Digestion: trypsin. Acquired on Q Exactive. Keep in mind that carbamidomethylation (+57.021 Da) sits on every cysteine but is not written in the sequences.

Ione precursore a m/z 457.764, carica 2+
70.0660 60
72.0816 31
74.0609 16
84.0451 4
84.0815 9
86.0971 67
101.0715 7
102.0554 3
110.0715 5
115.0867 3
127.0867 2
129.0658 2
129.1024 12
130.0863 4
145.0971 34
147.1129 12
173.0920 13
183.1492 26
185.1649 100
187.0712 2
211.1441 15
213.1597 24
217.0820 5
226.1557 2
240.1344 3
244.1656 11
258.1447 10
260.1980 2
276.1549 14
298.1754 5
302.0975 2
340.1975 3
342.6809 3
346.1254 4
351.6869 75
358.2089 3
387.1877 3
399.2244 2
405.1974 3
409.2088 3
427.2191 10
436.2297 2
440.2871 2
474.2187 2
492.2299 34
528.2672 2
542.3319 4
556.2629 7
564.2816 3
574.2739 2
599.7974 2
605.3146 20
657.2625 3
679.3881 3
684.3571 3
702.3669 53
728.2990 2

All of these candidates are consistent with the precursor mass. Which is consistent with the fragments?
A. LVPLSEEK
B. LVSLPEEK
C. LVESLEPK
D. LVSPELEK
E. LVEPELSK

A
The number of matched b and y ions is 8 for A, 6 for B, 5 for C, 5 for D and 4 for E.

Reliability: very high, 99%
Peaks accounted for: a2 = 185.1649 | y6²⁺ = 351.6869 | imm L/I = 86.0971 | imm P = 70.0660 | y6 = 702.3669 | y4 = 492.2299 | imm V = 72.0816 | internal PL-CO = 183.1492 | b2 = 213.1597 | y5 = 605.3146 | internal PL = 211.1441 | y2 = 276.1549 | y1 = 147.1129 | y1-H2O = 129.1024 | internal PLSE = 427.2191 | y2-H2O = 258.1447 | imm K-NH3 = 84.0815 | internal PLSEE = 556.2629 | internal SE = 217.0820 | internal PLS = 298.1754 | internal SEE = 346.1254 | y1-NH3 = 130.0863 | imm E-H2O = 84.0451 | imm E = 102.0554 | y6-H2O²⁺ = 342.6809 | y3-H2O = 387.1877 | y6-H2O = 684.3571 | y3 = 405.1974 | y4-H2O = 474.2187